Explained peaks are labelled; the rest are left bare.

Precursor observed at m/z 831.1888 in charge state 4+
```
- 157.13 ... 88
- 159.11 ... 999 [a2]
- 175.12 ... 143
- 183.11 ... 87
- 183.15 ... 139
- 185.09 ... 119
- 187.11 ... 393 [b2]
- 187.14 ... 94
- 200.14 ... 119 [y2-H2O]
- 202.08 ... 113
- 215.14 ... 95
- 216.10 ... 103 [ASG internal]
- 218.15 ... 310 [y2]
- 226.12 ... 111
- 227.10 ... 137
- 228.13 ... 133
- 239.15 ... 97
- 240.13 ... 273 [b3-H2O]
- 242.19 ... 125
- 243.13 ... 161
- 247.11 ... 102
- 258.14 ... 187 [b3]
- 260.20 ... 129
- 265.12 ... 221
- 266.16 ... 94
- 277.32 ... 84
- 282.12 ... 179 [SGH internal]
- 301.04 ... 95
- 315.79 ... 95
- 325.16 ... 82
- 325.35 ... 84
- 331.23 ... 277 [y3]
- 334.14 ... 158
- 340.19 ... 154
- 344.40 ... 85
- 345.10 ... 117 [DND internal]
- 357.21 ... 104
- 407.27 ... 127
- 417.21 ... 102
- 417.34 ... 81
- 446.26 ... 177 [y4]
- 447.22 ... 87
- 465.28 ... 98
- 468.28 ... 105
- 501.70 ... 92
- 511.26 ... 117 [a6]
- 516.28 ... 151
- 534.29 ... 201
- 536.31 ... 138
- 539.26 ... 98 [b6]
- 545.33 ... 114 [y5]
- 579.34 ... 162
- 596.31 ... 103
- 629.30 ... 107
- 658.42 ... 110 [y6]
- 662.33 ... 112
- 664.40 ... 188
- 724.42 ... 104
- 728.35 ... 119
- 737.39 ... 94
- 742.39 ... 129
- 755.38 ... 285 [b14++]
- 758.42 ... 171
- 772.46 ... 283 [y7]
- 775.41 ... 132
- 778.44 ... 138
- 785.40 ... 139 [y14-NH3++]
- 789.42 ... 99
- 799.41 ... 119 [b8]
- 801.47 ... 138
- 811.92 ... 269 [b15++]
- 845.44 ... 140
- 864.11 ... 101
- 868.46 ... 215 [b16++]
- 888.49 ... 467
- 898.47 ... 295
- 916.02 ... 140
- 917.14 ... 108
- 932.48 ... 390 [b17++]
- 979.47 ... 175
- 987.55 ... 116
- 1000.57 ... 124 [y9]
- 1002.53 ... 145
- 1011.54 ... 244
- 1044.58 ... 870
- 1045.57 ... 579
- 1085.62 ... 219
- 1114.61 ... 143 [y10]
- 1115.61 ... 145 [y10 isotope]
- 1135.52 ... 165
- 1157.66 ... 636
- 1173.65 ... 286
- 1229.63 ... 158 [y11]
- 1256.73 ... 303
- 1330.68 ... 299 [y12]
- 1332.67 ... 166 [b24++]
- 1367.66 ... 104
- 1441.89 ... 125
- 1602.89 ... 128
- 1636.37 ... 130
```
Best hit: SVASGHFIDNRPLDLIQKTDNDINLVDLAK (99%)
Precursor error: -3.1 ppm
Share of listed intensity explained: 35%
Bonds covered: 18 of 29
Protein match: Beta-lactamase (Fjoh_1179, A5FKQ3)
Location: 37-66
Organism: Flavobacterium johnsoniae
Precursor neutral mass: 3320.726 Da
Residues the ladder does not order: S1-V2, S4-H6, F7-I8, D9-D14, D22-I23, A29-K30

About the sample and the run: Material from Flavobacterium johnsoniae UW101 was analysed. Conditions of this sample: strain: UW101; extract: SDS-PAGE gel bands, trypsin digest. The digest was prepared with trypsin. Source instrument: Orbitrap Fusion Lumos.